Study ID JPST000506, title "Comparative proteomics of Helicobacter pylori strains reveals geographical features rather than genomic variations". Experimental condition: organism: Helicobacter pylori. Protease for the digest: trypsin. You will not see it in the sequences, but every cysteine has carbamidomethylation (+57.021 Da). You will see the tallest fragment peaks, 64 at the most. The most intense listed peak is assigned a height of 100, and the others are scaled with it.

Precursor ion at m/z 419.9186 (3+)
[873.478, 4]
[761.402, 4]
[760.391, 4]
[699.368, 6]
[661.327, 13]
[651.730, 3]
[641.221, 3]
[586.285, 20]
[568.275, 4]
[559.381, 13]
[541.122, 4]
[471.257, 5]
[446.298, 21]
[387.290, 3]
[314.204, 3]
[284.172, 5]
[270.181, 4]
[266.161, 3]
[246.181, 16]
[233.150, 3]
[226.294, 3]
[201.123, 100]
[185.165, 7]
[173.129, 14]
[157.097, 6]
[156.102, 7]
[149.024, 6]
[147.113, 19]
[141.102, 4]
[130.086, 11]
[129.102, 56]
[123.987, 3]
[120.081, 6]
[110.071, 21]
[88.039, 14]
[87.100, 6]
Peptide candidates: {"KNIDDIISIVK": "99%"}
Modified residues: none
Formula: C56H100N14O18
Theoretical neutral mass: 1256.7340 Da
Explained intensity: 43%
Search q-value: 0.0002
Precursor neutral mass: 1256.734 Da
Fragment assignments: 147.113 = y1 +K, 246.181 = y2 +V, 446.298 = y4 +SI, 559.381 = y5 +I, 471.257 = b4, 586.285 = b5 +D, 699.368 = b6 +I, 129.102 = y1-H2O, 130.086 = y1-NH3, 568.275 = b5-H2O, 88.039 = imm. D